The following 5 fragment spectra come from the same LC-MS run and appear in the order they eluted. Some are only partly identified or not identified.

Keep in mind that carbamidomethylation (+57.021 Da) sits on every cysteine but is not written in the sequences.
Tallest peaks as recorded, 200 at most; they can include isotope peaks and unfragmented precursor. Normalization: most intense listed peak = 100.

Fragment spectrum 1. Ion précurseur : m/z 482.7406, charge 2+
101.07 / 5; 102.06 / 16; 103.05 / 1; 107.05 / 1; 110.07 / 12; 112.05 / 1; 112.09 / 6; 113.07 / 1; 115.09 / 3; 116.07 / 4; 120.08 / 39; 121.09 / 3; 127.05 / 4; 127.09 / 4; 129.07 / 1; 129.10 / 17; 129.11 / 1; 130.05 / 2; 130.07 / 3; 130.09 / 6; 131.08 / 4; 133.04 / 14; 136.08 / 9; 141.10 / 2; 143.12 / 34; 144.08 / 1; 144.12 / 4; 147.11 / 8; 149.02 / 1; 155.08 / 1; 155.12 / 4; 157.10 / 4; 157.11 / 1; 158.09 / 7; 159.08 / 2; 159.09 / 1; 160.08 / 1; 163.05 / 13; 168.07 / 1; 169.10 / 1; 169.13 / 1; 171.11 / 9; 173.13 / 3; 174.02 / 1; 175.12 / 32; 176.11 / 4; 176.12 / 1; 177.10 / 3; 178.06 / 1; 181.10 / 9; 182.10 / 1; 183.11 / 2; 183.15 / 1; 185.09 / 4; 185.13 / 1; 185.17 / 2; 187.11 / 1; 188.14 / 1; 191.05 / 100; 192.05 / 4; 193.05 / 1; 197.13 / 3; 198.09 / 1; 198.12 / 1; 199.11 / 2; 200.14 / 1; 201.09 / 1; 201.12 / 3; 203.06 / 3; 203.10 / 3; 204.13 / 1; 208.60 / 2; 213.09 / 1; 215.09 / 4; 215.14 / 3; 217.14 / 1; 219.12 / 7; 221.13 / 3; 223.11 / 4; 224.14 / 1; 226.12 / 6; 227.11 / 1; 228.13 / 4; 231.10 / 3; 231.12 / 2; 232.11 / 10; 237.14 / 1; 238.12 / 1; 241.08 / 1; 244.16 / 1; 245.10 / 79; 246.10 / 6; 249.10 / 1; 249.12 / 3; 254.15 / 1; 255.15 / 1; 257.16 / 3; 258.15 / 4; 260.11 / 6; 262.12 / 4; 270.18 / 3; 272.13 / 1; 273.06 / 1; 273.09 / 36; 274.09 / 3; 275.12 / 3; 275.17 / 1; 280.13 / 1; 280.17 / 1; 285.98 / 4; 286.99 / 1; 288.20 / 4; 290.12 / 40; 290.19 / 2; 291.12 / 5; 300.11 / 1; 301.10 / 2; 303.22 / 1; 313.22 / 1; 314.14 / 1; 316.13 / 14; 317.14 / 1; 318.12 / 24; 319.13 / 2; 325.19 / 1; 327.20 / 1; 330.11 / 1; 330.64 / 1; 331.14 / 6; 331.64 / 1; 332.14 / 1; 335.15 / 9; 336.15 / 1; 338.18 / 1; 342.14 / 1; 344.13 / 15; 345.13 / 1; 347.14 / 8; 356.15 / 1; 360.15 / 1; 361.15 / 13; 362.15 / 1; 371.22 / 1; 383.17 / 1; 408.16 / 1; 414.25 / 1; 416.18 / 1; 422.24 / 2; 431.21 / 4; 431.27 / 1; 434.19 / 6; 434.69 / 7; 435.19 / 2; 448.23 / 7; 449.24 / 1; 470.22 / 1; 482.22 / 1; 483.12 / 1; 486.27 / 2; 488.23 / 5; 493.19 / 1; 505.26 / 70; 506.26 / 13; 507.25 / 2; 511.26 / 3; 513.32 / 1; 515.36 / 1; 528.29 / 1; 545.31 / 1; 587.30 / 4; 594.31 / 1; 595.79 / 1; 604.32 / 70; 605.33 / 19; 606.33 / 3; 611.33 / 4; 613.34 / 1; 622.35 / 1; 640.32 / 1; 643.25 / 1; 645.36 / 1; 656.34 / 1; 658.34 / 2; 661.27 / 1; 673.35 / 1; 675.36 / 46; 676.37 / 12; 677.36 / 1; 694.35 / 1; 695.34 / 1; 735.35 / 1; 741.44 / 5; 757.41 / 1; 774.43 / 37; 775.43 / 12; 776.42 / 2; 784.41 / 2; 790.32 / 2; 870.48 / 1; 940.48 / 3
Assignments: 175.12 is y1; 335.15 is y2; 448.23 is y3; 505.26 is y4; 604.32 is y5; 675.36 is y6; 338.18 is y6^2; 774.43 is y7; 191.05 is b1; 290.12 is b2; 361.15 is b3; 157.11 is y1-H2O; 158.09 is y1-NH3; 318.12 is y2-NH3; 431.21 is y3-NH3; 488.23 is y4-NH3; 587.30 is y5-NH3; 658.34 is y6-NH3; 226.12 is b2-CH4SO; 163.05 is a1; 262.12 is a2; 129.10 is internal-VG-CO; 143.12 is internal-VA-CO; 157.10 is internal-VG; 171.11 is internal-VA; 228.13 is internal-AVG; 270.18 is internal-VAV; 327.20 is internal-VAVG; 331.14 is internal-GIC; 112.09 is immonium R-NH3; 129.11 is immonium R; 133.04 is immonium C(cam); 144.12 is internal-VA-CO M+1; 176.12 is y1 M+1; 192.05 is b1 M+1; 291.12 is b2 M+1; 319.13 is y2-NH3 M+1; 336.15 is y2 M+1; 362.15 is b3 M+1; 506.26 is y4 M+1; 605.33 is y5 M+1; 606.33 is y5 M+2; 676.37 is y6 M+1; 775.43 is y7 M+1
Matches:
  [+43.0058]-M[+15.9949]VAVGICR (almost certain)
Modified residues: carbamylation on the N-terminus and oxidation on M1
Calculated monoisotopic mass: 963.4630 Da
Intensity explained: 56%

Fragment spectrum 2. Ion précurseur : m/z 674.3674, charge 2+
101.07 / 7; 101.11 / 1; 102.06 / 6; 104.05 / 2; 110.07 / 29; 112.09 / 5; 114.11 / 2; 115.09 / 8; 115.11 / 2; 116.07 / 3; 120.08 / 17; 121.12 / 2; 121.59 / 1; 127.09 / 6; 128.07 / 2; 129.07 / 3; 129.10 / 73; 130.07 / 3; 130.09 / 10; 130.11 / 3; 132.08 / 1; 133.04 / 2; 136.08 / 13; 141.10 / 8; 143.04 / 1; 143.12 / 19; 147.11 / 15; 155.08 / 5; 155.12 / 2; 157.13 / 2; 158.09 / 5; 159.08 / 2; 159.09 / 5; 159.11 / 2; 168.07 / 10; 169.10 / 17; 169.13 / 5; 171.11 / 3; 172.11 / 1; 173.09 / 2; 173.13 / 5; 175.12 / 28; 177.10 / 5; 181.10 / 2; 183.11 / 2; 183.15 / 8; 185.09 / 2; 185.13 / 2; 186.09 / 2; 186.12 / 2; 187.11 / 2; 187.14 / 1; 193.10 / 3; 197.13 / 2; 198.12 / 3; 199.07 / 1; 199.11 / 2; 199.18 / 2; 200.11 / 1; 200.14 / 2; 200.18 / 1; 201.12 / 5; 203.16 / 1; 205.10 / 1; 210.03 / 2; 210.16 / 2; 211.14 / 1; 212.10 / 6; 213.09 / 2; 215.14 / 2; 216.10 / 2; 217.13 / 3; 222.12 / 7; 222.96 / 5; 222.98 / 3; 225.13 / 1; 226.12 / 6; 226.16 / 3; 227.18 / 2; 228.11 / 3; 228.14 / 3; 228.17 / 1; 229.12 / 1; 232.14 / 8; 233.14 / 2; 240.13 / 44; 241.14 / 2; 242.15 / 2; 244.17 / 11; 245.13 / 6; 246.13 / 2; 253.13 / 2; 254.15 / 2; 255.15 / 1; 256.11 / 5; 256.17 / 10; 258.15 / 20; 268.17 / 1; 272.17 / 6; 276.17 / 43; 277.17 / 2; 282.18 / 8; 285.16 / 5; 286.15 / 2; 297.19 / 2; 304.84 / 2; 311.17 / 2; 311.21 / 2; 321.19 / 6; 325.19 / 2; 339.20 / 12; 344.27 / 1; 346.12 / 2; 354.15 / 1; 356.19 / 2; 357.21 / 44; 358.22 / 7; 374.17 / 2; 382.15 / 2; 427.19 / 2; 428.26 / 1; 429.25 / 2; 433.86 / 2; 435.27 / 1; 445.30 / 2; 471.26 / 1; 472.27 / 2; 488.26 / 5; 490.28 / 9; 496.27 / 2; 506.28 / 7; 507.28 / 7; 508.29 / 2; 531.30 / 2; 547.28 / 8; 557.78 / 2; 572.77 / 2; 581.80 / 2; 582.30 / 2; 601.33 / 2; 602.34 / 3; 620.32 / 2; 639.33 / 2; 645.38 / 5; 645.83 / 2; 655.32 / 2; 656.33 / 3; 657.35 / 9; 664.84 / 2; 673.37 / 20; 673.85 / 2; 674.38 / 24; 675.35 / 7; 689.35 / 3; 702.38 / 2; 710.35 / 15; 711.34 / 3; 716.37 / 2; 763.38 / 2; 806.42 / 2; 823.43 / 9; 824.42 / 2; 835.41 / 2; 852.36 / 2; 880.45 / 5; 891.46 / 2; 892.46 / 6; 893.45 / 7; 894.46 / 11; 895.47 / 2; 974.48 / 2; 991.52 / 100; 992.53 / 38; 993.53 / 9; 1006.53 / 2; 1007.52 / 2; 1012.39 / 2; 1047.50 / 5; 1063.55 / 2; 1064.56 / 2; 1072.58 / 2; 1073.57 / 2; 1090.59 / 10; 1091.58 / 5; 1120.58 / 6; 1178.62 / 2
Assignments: 175.12 is y1; 276.17 is y2; 547.28 is y5; 710.35 is y6; 823.43 is y7; 894.46 is y8; 991.52 is y9; 496.27 is y9^2; 1090.59 is y10; 258.15 is b2; 357.21 is b3; 158.09 is y1-NH3; 374.17 is y3-NH3; 1073.57 is y10-NH3; 601.33 is y11-NH3^2; 240.13 is b2-H2O; 339.20 is b3-H2O; 102.06 is a1; 141.10 is internal-PA-CO; 157.13 is internal-AI-CO; 169.10 is internal-PA; 169.13 is internal-VP-CO; 185.13 is internal-AI; 197.13 is internal-VP; 200.18 is internal-KV-CO; 228.17 is internal-KV; 268.17 is internal-VPA; 282.18 is internal-PAI; 101.11 is immonium K; 112.09 is immonium R-NH3; 136.08 is immonium Y; 241.14 is b2-H2O M+1; 277.17 is y2 M+1; 358.22 is b3 M+1; 711.34 is y6 M+1; 895.47 is y8 M+1; 992.53 is y9 M+1; 993.53 is y9 M+2
Matches:
  EKVPAIYGVDTR (almost certain)
Modified residues: none
Calculated monoisotopic mass: 1346.7194 Da
Intensity explained: 43%
From protein: Carbamoyl-phosphate synthase [ammonia], mitochondrial (CPS1, P31327)
Protein positions: 156-167
Organism: Homo sapiens

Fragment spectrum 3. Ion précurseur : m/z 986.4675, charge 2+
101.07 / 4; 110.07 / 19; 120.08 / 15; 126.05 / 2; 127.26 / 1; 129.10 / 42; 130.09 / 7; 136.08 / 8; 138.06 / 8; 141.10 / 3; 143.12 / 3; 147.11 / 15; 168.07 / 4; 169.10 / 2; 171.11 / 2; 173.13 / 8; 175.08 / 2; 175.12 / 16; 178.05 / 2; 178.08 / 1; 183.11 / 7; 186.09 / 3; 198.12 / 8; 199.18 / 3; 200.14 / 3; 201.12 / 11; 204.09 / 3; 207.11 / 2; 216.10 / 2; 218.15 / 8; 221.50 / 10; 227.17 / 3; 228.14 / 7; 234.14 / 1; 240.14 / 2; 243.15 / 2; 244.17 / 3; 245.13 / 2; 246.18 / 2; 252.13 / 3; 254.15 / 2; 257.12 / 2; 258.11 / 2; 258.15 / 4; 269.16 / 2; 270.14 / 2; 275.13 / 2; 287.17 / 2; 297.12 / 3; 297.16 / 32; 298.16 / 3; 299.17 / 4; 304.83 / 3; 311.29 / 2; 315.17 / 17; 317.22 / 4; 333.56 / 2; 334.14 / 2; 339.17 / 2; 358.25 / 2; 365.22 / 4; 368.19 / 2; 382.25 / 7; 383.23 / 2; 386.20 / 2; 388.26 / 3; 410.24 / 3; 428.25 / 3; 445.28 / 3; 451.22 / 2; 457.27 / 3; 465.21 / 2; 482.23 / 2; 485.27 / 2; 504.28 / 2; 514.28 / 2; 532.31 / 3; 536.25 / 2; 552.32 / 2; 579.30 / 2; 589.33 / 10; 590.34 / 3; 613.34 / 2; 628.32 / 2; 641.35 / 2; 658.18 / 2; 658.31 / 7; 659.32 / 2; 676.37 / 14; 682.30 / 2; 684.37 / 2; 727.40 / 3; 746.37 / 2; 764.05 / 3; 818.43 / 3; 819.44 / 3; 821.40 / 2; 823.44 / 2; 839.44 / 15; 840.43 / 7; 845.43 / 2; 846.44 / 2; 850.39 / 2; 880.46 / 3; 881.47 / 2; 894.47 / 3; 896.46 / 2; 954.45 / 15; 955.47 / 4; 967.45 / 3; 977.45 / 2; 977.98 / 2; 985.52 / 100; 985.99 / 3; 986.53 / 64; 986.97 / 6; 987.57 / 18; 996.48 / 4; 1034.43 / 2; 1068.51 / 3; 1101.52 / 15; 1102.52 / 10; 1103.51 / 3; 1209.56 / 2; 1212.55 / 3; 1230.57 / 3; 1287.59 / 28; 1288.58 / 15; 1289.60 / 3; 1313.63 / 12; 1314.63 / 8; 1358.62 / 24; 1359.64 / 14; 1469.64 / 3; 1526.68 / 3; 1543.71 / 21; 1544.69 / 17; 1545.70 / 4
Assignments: 147.11 is y1; 246.18 is y2; 317.22 is y3; 445.28 is y4; 532.31 is y5; 589.33 is y6; 676.37 is y7; 839.44 is y8; 954.45 is y9; 1101.52 is y10; 1230.57 is y11; 1287.59 is y12; 1358.62 is y13; 1543.71 is y15; 228.14 is b3; 315.17 is b4; 428.25 is b5; 485.27 is b6; 613.34 is b7; 684.37 is b8; 1526.68 is b16; 129.10 is y1-H2O; 130.09 is y1-NH3; 1212.55 is y11-H2O; 1469.64 is y14-NH3; 297.16 is b4-H2O; 410.24 is b5-H2O; 200.14 is a3; 287.17 is a4; 977.45 is precursor-NH3^2; 143.12 is internal-GL-CO; 171.11 is internal-GL; 173.13 is internal-LS-CO; 183.11 is internal-LS-H2O; 186.09 is internal-GQ; 201.12 is internal-LS; 216.10 is internal-SQ; 240.14 is internal-GLS-H2O; 257.12 is internal-GQA; 258.11 is internal-AGE; 258.15 is internal-GLS; 299.17 is internal-IGQ; 334.14 is internal-GEF; 386.20 is internal-SIGQ; 101.07 is immonium Q; 120.08 is immonium F; 136.08 is immonium Y; 298.16 is b4-H2O M+1; 590.34 is y6 M+1; 1102.52 is y10 M+1; 1359.64 is y13 M+1
Matches:
  GGLSIGQAGEFDYSGSQAVK as its M+1 isotope (more likely than not)
  GGLSIGQ[+0.9840]AGEFDYSGSQAVK (less likely)
Either deamidation, or the instrument picked a heavier isotope.
From protein: Carbamoyl-phosphate synthase [ammonia], mitochondrial (CPS1, P31327)
Protein positions: 431-450
Organism: Homo sapiens

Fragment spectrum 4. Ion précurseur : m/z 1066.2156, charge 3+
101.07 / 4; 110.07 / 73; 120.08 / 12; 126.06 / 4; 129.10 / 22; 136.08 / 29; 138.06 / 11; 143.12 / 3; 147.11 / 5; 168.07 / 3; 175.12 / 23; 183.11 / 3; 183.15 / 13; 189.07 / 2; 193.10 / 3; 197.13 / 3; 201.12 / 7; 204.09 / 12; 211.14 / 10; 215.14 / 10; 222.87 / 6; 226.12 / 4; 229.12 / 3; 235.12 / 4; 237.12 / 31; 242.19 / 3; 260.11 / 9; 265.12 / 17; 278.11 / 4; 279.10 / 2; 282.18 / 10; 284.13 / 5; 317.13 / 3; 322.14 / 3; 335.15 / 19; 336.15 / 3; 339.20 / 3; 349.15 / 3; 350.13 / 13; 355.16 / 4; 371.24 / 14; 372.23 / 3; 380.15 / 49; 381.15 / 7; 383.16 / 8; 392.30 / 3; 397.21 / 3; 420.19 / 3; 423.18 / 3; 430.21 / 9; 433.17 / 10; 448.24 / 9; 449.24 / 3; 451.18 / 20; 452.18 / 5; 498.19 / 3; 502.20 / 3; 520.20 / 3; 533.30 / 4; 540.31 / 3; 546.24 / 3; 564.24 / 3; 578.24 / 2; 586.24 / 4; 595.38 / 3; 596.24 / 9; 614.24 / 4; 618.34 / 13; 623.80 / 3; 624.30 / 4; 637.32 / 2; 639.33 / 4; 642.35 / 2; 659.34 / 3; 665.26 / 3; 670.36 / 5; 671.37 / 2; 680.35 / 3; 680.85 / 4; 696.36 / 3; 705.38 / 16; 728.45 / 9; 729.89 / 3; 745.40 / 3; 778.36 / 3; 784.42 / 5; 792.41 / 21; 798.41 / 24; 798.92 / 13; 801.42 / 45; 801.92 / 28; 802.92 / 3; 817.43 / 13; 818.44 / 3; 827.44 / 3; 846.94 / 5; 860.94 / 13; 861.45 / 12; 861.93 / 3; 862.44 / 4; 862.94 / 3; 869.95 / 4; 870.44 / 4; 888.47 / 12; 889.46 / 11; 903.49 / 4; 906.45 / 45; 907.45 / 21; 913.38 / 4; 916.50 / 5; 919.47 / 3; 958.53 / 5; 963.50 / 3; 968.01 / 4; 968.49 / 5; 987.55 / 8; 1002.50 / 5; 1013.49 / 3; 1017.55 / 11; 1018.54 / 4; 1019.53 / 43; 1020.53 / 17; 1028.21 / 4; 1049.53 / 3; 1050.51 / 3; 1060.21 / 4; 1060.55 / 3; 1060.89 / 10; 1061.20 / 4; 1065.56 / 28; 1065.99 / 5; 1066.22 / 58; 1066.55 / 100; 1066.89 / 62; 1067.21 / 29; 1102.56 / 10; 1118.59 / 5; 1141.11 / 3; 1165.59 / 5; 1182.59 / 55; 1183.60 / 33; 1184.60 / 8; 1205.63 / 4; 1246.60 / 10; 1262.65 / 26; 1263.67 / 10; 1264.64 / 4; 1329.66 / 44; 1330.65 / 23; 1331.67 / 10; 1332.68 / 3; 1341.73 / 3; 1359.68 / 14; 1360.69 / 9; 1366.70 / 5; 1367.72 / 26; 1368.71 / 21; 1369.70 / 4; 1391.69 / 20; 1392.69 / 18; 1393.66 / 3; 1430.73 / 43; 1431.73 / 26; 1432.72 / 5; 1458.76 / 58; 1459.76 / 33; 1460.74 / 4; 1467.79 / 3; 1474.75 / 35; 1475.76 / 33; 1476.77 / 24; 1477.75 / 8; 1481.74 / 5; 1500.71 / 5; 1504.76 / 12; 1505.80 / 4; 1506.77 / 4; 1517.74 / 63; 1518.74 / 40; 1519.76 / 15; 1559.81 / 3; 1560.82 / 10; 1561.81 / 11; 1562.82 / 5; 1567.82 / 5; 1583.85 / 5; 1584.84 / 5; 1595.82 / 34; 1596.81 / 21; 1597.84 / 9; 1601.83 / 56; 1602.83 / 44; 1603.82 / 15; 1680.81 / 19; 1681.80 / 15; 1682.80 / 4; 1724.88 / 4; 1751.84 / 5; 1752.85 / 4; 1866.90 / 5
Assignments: 175.12 is y1; 533.30 is y5; 670.36 is y6; 817.43 is y7; 916.50 is y8; 1017.55 is y9; 1118.59 is y10; 1205.63 is y11; 1262.65 is y12; 1391.69 is y13; 696.36 is y13^2; 1504.76 is y14; 1601.83 is y15; 801.42 is y15^2; 869.95 is y16^2; 919.47 is y17^2; 1246.60 is b11; 623.80 is b11^2; 1359.68 is b12; 680.35 is b12^2; 1458.76 is b13; 729.89 is b13^2; 1595.82 is b14; 798.41 is b14^2; 846.94 is b15^2; 903.49 is b16^2; 968.01 is b17^2; 1583.85 is y15-H2O; 792.41 is y15-H2O^2; 860.94 is y16-H2O^2; 284.13 is b3-H2O; 586.24 is b6-H2O; 1567.82 is a14; 1060.21 is precursor-H2O^3; 1066.22 is precursor^3; 397.21 is internal-PIEG; 449.24 is internal-TTVF; 101.07 is immonium Q; 110.07 is immonium H; 120.08 is immonium F; 671.37 is y6 M+1; 680.85 is b12^2 M+1; 798.92 is b14^2 M+1; 801.92 is y15^2 M+1; 818.44 is y7 M+1; 861.45 is y16-H2O^2 M+1; 1060.55 is precursor-H2O^3 M+1; 1060.89 is precursor-H2O^3 M+2; 1066.55 is precursor^3 M+1; 1066.89 is precursor^3 M+2; 1263.67 is y12 M+1; 1360.69 is b12 M+1; 1392.69 is y13 M+1; 1459.76 is b13 M+1; 1584.84 is y15-H2O M+1; 1602.83 is y15 M+1; 1603.82 is y15 M+2
Matches:
  N[+0.9840]SVQSSERPLFLVHPIEGSTTVFHSLASR (highly likely)
  NSVQ[+0.9840]SSERPLFLVHPIEGSTTVFHSLASR (less likely)
The doubt is over which residue is modified.
Modified residues: deamidation on N1
Calculated monoisotopic mass: 3195.6313 Da
Intensity explained: 40%
From protein: Fatty acid synthase (FASN, P49327)
Protein positions: 2235-2263
Organism: Homo sapiens

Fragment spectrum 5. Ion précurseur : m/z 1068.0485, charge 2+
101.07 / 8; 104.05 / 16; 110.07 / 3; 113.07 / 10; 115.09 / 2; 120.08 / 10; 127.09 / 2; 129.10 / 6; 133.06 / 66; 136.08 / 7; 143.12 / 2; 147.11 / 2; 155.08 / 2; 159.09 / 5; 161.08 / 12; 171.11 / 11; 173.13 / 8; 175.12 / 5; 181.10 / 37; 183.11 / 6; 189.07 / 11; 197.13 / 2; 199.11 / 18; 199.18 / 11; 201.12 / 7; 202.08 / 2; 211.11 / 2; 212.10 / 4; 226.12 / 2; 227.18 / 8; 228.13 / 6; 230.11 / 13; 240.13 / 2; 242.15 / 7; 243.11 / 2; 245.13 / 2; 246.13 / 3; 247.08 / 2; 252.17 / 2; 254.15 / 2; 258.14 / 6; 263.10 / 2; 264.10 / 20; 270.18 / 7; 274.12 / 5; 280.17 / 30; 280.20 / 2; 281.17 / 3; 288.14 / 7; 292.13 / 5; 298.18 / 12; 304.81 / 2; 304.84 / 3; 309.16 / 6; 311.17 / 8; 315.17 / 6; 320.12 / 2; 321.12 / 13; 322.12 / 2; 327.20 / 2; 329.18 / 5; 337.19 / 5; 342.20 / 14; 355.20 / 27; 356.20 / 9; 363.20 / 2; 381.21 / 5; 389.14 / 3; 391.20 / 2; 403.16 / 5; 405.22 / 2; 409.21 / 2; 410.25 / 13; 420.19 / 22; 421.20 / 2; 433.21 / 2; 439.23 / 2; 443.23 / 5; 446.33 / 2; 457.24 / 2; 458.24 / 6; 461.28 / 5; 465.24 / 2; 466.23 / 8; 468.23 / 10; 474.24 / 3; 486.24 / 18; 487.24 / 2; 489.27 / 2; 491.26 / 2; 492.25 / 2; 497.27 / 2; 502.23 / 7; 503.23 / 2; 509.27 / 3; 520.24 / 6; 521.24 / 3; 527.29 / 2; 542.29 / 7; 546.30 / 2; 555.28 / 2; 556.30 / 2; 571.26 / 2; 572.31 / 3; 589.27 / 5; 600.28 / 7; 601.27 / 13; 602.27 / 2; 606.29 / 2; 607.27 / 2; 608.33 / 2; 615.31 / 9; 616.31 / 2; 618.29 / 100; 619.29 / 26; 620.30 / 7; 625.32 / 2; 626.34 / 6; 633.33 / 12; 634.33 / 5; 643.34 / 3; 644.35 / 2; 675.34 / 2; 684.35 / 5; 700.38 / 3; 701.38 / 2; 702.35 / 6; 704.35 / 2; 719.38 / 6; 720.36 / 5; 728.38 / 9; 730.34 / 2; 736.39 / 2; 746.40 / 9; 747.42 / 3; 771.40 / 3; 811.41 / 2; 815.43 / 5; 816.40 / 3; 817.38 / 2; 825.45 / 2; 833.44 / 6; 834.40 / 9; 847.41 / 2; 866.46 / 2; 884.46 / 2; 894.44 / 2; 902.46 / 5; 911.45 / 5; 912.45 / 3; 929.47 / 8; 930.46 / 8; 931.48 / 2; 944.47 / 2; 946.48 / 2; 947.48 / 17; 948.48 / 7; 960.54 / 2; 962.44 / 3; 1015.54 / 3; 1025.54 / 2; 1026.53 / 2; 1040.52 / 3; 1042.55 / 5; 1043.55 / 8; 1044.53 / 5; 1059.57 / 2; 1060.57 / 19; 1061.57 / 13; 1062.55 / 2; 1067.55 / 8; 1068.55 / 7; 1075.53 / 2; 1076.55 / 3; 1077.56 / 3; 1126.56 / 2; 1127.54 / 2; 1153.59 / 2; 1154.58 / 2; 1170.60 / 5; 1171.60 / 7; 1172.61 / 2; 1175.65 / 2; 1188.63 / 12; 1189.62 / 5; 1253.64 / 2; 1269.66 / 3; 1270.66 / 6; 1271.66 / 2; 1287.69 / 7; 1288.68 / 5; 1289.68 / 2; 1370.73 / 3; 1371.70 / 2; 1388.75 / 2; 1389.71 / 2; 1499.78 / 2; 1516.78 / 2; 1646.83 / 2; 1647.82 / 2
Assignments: 133.06 is y1; 264.10 is y2; 321.12 is y3; 420.19 is y4; 618.29 is y6; 227.18 is b2; 342.20 is b3; 489.27 is b4; 546.30 is b5; 633.33 is b6; 833.44 is b8; 947.48 is b9; 1060.57 is b10; 1188.63 is b11; 1287.69 is b12; 1388.75 is b13; 247.08 is y2-NH3; 403.16 is y4-NH3; 600.28 is y6-H2O; 601.27 is y6-NH3; 615.31 is b6-H2O; 815.43 is b8-H2O; 929.47 is b9-H2O; 930.46 is b9-NH3; 1042.55 is b10-H2O; 1043.55 is b10-NH3; 1171.60 is b11-NH3; 1270.66 is b12-NH3; 1370.73 is b13-H2O; 1499.78 is b14-NH3; 199.18 is a2; 461.28 is a4; 1067.55 is precursor^2; 161.08 is internal-GM-CO; 171.11 is internal-PT-CO; 173.13 is internal-SL-CO; 181.10 is internal-PT-H2O; 183.11 is internal-SL-H2O; 189.07 is internal-GM; 199.11 is internal-PT; 201.12 is internal-SL; 202.08 is internal-SN; 212.10 is internal-TQ-H2O; 226.12 is internal-QP; 228.13 is internal-NL; 230.11 is internal-TQ; 240.13 is internal-GSL-H2O; 242.15 is internal-LQ; 258.14 is internal-GSL; 263.10 is internal-DF; 274.12 is internal-FGS-H2O; 280.17 is internal-PTV-H2O; 288.14 is internal-VGM; 292.13 is internal-FGS; 298.18 is internal-PTV; 311.17 is internal-QVT-H2O; 315.17 is internal-LSN; 320.12 is internal-DFG; 329.18 is internal-QVT; 355.20 is internal-PTVG; 433.21 is internal-LDFG; 443.23 is internal-SNLQ; 457.24 is internal-QVTQ; 486.24 is internal-PTVGM; 101.07 is immonium Q; 104.05 is immonium M; 120.08 is immonium F; 281.17 is internal-PTV-H2O M+1; 322.12 is y3 M+1; 356.20 is internal-PTVG M+1; 421.20 is y4 M+1; 487.24 is internal-PTVGM M+1; 602.27 is y6-NH3 M+1; 616.31 is b6-H2O M+1; 619.29 is y6 M+1; 620.30 is y6 M+2; 634.33 is b6 M+1; 948.48 is b9 M+1; 1061.57 is b10 M+1; 1172.61 is b11-NH3 M+1; 1271.66 is b12-NH3 M+1; 1288.68 is b12 M+1; 1289.68 is b12 M+2
Matches:
  LLDFGSLSNLQVTQPTVGMN as its M+1 isotope (highly likely)
Modified residues: none
Calculated monoisotopic mass: 2133.0776 Da
Intensity explained: 69%
From protein: Small ribosomal subunit protein eS17 (RPS17, P08708)
Protein positions: 108-127
Organism: Homo sapiens

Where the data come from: organism=Homo sapiens. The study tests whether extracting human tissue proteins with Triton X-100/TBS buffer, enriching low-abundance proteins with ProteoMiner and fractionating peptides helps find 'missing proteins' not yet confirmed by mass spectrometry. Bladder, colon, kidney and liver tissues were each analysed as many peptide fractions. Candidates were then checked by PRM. Sample conditions: material: liver tissue; method: LC-MS/MS, Q Exactive HF. Peptides were fragmented with HCD.